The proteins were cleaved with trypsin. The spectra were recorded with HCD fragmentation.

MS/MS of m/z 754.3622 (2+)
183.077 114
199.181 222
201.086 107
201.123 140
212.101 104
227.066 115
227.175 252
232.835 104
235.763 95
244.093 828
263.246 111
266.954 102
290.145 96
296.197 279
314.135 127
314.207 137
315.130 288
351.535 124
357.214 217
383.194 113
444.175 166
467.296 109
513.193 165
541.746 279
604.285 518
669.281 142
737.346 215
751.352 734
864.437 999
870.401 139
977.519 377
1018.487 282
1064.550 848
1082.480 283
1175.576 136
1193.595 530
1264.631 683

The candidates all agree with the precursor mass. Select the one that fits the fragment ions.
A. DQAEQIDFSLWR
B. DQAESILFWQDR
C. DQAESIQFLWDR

The peptide is DQAESILFWQDR (B).

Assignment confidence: secure
Fragment annotation: 290.145: y2, 604.285: y4, 751.352: y5, 864.437: y6, 977.519: y7, 1064.550: y8, 1193.595: y9, 1264.631: y10, 244.093: b2, 315.130: b3, 444.175: b4, 1175.576: y9-H2O, 227.066: b2-NH3, 513.193: b5-H2O, 183.077: internal AE-H2O, 199.181: internal IL-CO, 201.086: internal AE, 201.123: internal SI, 227.175: internal IL, 296.197: internal SIL-H2O, 314.207: internal SIL